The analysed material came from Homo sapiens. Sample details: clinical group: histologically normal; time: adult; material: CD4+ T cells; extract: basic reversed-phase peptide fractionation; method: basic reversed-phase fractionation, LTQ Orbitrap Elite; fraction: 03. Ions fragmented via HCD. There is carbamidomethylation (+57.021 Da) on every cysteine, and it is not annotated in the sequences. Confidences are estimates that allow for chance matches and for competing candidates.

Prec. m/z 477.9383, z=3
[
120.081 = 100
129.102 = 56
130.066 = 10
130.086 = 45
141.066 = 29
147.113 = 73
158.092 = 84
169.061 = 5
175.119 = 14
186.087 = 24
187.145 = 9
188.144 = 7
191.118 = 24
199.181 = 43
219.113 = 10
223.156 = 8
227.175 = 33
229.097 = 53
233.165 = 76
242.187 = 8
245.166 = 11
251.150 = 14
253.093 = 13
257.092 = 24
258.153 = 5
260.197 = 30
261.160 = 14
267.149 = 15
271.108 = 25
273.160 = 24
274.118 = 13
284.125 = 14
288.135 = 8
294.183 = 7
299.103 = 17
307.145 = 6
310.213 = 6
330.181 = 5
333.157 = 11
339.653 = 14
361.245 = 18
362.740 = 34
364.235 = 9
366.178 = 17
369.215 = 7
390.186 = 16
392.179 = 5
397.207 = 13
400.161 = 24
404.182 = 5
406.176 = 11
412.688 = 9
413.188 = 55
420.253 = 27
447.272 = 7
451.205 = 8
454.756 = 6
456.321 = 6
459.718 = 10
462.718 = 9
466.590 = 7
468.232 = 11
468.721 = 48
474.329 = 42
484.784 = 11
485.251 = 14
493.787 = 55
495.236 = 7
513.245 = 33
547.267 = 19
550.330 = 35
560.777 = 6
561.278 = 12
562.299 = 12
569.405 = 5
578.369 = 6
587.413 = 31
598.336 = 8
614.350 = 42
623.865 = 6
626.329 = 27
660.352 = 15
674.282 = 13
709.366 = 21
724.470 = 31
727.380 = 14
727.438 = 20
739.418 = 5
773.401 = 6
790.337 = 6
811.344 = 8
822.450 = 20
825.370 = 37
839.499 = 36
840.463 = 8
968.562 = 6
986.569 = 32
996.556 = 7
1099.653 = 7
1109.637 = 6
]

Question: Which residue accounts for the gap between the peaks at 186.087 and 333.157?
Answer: Measured gap 147.070 versus residue mass 147.068: a match to phenylalanine (F).

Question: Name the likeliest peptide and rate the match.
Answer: NAFLFDHLLTLK (0.99)

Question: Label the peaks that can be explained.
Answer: y1 at 147.113 | y2 at 260.197 | y3 at 361.245 | y4 at 474.329 | y5 at 587.413 | y6 at 724.470 | y6^2 at 362.740 | y7 at 839.499 | y7^2 at 420.253 | y8 at 986.569 | y8^2 at 493.787 | y9 at 1099.653 | y9^2 at 550.330 | y10^2 at 623.865 | b2 at 186.087 | b3 at 333.157 | y1-H2O at 129.102 | y1-NH3 at 130.086 | y2-H2O at 242.187 | y4-H2O at 456.321 | y5-H2O at 569.405 | y8-H2O at 968.562 | y8-H2O^2 at 484.784 | b2-NH3 at 169.061 | a2 at 158.092 | internal-HLL at 364.235 | internal-DHL at 366.178 | internal-FDH at 400.161 | internal-LFDH at 513.245 | imm F at 120.081

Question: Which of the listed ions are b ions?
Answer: b2 and b3.

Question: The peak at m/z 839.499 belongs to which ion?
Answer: The ion y7 gives the peak at m/z 839.499; it corresponds to the last 7 residues (DHLLTLK), charge 1+.

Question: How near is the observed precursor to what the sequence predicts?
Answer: Theoretical m/z = 477.9380, thus error = +0.6 ppm.